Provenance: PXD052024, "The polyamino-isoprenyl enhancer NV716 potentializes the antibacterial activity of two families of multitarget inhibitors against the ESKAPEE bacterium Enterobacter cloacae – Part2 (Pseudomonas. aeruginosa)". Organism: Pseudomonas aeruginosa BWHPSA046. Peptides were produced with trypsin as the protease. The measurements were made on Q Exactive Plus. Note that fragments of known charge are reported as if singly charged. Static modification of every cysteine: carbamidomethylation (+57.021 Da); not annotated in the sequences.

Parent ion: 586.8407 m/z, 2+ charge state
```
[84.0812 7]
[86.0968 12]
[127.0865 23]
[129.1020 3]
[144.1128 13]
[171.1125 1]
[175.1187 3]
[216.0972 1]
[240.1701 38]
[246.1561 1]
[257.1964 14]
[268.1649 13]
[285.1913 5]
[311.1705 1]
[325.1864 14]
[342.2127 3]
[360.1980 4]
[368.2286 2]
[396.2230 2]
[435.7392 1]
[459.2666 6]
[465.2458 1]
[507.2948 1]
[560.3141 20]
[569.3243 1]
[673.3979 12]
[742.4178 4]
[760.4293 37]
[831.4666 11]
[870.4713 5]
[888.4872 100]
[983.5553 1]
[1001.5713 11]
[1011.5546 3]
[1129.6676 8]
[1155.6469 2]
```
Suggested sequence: K[+43.0058]LGASLTVNAR (90%)
PTMs: carbamylation on K1
Formula: C49H89N17O16
Calculated mass: 1171.6673 Da
Backbone bonds with an ion: 10 of 10
Neutral mass: 1171.667 Da
Residues whose order the peaks leave open: none
Assigned peaks:
| m/z | ion |
|---|---|
| 175.1187 | y1 |
| 246.1561 | y2 |
| 360.1980 | y3 |
| 459.2666 | y4 |
| 560.3141 | y5 |
| 673.3979 | y6 |
| 760.4293 | y7 |
| 831.4666 | y8 |
| 888.4872 | y9 |
| 1001.5713 | y10 |
| 285.1913 | b2 |
| 342.2127 | b3 |
| 742.4178 | y7-18 |
| 870.4713 | y9-18 |
| 435.7392 | y9-18(2+) |
| 983.5553 | y10-18 |
| 268.1649 | b2-17 |
| 325.1864 | b3-17 |
| 396.2230 | b4-17 |
| 144.1128 | a1 |
| 257.1964 | a2 |
| 171.1125 | int. LG |
| 216.0972 | int. GAS |
| 86.0968 | imm(L/I) |